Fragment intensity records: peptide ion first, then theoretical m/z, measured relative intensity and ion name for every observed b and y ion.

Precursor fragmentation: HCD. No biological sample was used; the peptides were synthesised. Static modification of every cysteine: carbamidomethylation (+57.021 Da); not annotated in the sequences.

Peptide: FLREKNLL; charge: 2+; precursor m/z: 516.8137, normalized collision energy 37
• 132.102;190 y1+
• 245.186;190 y2+
• 261.160;100 b2+
• 337.703;70 b5++
• 394.724;770 b6++
• 417.261;200 b3+
• 451.266;200 b7++
• 546.303;150 b4+
• 674.398;900 b5+
• 772.468;170 y6+
• 788.441;1000 b6+
• 885.552;110 y7+
• 901.525;80 b7+

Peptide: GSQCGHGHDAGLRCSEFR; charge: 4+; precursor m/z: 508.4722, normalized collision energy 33
• 145.061;180 b2+
• 175.119;220 y1+
• 226.119;10 y3++
• 322.187;470 y2+
• 449.879;100 y11+++
• 451.230;20 y3+
• 468.886;90 y12+++
• 484.243;20 y7++
• 512.753;160 y8++
• 514.572;290 y13+++
• 533.580;230 y14+++
• 538.262;60 y4+
• 548.272;1000 y9++
• 586.923;680 y15+++
• 605.785;470 y10++
• 627.230;20 b6+
• 674.315;270 y11++
• 698.293;80 y5+
• 702.826;790 y12++
• 771.355;90 y13++
• 799.866;120 y14++
• 879.881;20 y15++

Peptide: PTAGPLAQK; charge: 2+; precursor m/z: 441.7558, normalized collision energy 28
• 147.113;280 y1+
• 199.108;350 b2+
• 270.145;60 b3+
• 275.171;170 y2+
• 307.187;20 y6++
• 327.166;90 b4+
• 346.208;180 y3+
• 424.219;40 b5+
• 537.303;120 b6+
• 556.345;210 y5+
• 608.340;90 b7+
• 613.367;440 y6+
• 684.404;1000 y7+
• 736.399;50 b8+
• 785.452;830 y8+